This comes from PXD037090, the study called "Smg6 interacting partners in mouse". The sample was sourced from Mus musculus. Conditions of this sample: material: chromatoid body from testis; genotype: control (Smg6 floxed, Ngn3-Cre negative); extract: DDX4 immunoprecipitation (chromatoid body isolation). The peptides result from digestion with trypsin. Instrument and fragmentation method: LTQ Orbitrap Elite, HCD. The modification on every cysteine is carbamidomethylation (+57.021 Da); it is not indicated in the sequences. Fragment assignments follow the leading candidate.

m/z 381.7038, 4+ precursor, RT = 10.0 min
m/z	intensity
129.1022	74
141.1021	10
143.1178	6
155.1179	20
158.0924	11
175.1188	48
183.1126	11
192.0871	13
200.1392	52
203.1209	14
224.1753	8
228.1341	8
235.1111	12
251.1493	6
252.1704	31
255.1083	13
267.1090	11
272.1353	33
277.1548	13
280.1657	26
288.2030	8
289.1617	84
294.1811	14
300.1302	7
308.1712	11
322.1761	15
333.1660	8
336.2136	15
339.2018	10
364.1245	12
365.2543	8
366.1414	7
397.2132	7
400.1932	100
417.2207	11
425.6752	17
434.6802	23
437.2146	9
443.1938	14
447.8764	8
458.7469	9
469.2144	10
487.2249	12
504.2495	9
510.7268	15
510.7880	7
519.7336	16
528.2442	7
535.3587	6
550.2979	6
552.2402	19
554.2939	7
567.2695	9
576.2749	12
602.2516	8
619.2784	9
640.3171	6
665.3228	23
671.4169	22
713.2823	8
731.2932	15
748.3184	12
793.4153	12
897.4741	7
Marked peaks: 158.0924 y1-17 | 175.1188 y1 | 200.1392 a2 | 228.1341 b2 | 251.1493 internal IH | 267.1090 internal HE | 272.1353 y2-17 | 289.1617 y2 | 308.1712 internal GIH | 339.2018 b3-17 | 400.1932 y3-17 | 417.2207 y3 | 434.6802 y7-17^2 | 437.2146 internal GIHE | 443.1938 y7^2 | 487.2249 y4-17 | 504.2495 y4 | 519.7336 y9-17^2 | 528.2442 y9^2 | 554.2939 b10^2 | 576.2749 y10-17^2 | 602.2516 y5-17 | 619.2784 y5 | 640.3171 y11-17^2 | 731.2932 y6-17 | 748.3184 y6
Matches:
#1 NIKLGIHEDSQNR (confidence 0.99)
PTMs: none; Molecular formula: C63H106N22O22; Theoretical neutral mass: 1522.7852 Da; Precursor mass error: +0.6 ppm; Intensity explained: 51%; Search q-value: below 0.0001; Source protein: Heat shock protein HSP 90-alpha (Hsp90aa1, P07901); Species: Mus musculus; Neutral mass: 1522.786 Da; Residues the ladder does not order: N1-I2, K3-L4, G5-I6